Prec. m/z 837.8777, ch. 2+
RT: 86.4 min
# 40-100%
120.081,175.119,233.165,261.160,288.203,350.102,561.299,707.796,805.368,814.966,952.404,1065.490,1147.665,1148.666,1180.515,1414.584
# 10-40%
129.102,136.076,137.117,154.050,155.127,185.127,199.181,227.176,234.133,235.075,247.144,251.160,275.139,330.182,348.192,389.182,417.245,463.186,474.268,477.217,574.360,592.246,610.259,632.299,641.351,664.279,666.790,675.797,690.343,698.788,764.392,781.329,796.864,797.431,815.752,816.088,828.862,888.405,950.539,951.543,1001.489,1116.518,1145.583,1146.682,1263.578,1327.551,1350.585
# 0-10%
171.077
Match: LFSM(ox)DLM(ox)DESGEIR
Reliability: 99%
PTMs: oxidation on M4 and oxidation on M7
Chemical formula: C69H111N17O27S2
Matched intensity: 67%
Cleavages seen: 13 of 13
Protein match: Replication protein A 70 kDa DNA-binding subunit (RPA1, Q24492)
Residues: 203-216
Neutral mass: 1673.741 Da
Peak labels: 175.119: y1, 288.203: y2, 417.245: y3, 474.268: y4, 561.299: y5, 690.343: y6, 805.368: y7, 952.404: y8, 1065.490: y9, 1180.515: y10, 1327.551: y11, 664.279: y11++, 1414.584: y12, 707.796: y12++, 781.329: y13++, 261.160: b2, 348.192: b3, 610.259: b5, 888.405: y8-CH4SO, 1001.489: y9-CH4SO, 1116.518: y10-CH4SO, 1350.585: y12-CH4SO, 675.797: y12-CH4SO++, 698.788: y12-H2O++, 330.182: b3-H2O, 477.217: b4-H2O, 592.246: b5-H2O, 233.165: a2, 828.862: parent-H2O++, 235.075: int. SM(ox), 350.102: int. SM(ox)D, 463.186: int. SM(ox)DL, 120.081: immonium F

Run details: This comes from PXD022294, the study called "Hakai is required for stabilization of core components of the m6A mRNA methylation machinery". Taxon: Drosophila melanogaster. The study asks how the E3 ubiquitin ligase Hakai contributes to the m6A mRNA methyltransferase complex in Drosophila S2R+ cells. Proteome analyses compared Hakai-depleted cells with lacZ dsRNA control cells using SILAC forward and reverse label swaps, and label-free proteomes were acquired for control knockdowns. Protease used: trypsin. The instrument in this experiment was Q Exactive Plus; ions were fragmented by HCD.